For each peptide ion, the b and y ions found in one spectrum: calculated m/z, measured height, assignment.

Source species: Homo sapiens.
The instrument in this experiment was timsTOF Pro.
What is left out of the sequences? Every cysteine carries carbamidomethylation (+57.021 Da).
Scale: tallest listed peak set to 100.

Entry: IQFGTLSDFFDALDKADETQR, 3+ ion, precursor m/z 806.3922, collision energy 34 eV
389.218:27 "b3"
424.217:68 "y7^2"
446.240:23 "b4"
533.268:40 "y4"
538.273:59 "y9^2"
547.287:18 "b5"
648.295:47 "y5"
719.332:34 "y6"
747.404:27 "b7"
778.373:76 "y13^2"
835.886:54 "y14^2"
847.427:32 "y7"
879.402:42 "y15^2"
935.945:79 "y16^2"
986.468:40 "y17^2"
1007.476:10 "b18^2"
1014.979:90 "y18^2"
1075.538:21 "y9"
1088.513:100 "y19^2"
1146.575:29 "y10"

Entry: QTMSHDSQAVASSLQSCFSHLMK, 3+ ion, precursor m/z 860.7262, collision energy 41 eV
361.154:33 "b3"
391.237:36 "y3"
448.186:52 "b4"
458.185:41 "b8^2"
493.703:76 "b9^2"
505.233:38 "y8^2"
528.296:37 "y4"
543.238:41 "b10^2"
569.263:100 "y9^2"
578.756:31 "b11^2"
615.328:66 "y5"
622.272:40 "b12^2"
625.805:69 "y10^2"
669.321:45 "y11^2"
700.272:34 "b6"
748.355:63 "y13^2"
762.397:50 "y6"
787.304:27 "b7"
797.889:40 "y14^2"
829.876:48 "b16^2"
915.362:26 "b8"
922.427:36 "y7"
940.953:32 "y17^2"
986.400:29 "b9"
998.467:4 "y18^2"
1009.459:57 "y8"
1066.996:69 "y19^2"
1085.468:22 "b10"
1137.518:21 "y9"
1156.505:38 "b11"
1176.032:66 "y21^2"
1217.533:50 "b22^2"
1243.537:33 "b12"
1250.602:27 "y10"
1337.634:37 "y11"
1424.666:14 "y12"

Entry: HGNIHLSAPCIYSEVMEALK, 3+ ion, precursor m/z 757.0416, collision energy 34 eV
544.259:83 "b10^2"
559.274:76 "b5"
591.317:71 "y5"
600.801:64 "b11^2"
672.358:45 "b6"
682.332:48 "b12^2"
759.390:58 "b7"
790.370:76 "b14^2"
819.428:44 "y7"
830.427:100 "b8"
855.926:82 "y15^2"
906.460:73 "y8"
1069.523:7 "y9"
1182.608:41 "y10"
1439.691:33 "y12"

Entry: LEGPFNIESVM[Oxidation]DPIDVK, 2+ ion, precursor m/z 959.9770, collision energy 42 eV
361.208:51 "y3"
571.345:87 "y5"
658.320:95 "b6"
686.372:100 "y6"
771.404:97 "b7"
1019.508:82 "y9"
1148.550:78 "y10"
1261.634:97 "y11"

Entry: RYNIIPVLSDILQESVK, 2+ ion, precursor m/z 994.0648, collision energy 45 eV
547.299:100 "b4"
660.383:31 "b5"
856.504:37 "b7"
1018.542:95 "y9"
1327.747:74 "y12"
1525.874:98 "b13"

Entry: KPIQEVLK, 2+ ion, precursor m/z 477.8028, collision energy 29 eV
226.155:3 "b2"
260.197:9 "y2"
339.239:3 "b3"
359.265:11 "y3"
467.298:4 "b4"
488.308:12 "y4"
596.340:31 "b5"
616.366:25 "y5"
695.409:24 "b6"
729.451:38 "y6"
808.493:22 "b7"
826.503:100 "y7"

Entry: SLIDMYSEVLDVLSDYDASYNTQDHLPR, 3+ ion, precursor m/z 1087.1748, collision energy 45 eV
429.234:57 "b4"
522.315:62 "y4"
560.275:51 "b5"
723.338:65 "b6"
939.413:77 "b8"
1038.481:32 "b9"
1111.522:65 "y19^2"
1269.093:82 "y22^2"
1530.201:100 "y26^2"

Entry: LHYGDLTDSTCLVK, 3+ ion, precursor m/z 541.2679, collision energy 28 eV
246.181:32 "y2"
251.150:60 "b2"
414.214:43 "b3"
471.235:30 "b4"
519.296:3 "y4"
586.262:100 "b5"
620.344:37 "y5"
699.346:36 "b6"
707.376:67 "y6"
800.394:37 "b7"
822.403:79 "y7"
915.421:27 "b8"
923.450:23 "y8"
1002.453:7 "b9"